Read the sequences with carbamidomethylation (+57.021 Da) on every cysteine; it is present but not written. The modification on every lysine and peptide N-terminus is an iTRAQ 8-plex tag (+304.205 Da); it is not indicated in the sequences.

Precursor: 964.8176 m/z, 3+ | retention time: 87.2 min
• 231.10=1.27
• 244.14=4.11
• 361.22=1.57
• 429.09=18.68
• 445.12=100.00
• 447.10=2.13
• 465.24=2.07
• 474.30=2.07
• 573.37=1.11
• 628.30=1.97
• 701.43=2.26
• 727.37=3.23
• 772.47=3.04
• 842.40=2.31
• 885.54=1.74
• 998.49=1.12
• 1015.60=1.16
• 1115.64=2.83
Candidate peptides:
  CYVDM[Oxidation]STVDADTVTELAQVIVSR (very strong)
Chemical formula: C115[13C]7H202N31[15N]O44S2
Monoisotopic mass: 2891.4199 Da
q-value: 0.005
Protein match: Cytokine-like nuclear factor N-PAC (Glyr1, Q5RKH0)
Peaks accounted for: y2-H2O = 244.14, y3 = 361.22, b1 = 465.24, y4 = 474.30, y5 = 573.37, b2 = 628.30, y6 = 701.43, b3 = 727.37, y7 = 772.47, b4 = 842.40, y8 = 885.54, y10 = 1115.64

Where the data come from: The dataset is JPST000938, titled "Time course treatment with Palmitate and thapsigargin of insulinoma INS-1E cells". Species sampled: Rattus rattus. Experimental condition: material: INS-1E insulinoma cells; strain: INS-1E. The peptides come from proteins digested with trypsin. Note that the data were acquired on LTQ Orbitrap Velos with HCD fragmentation.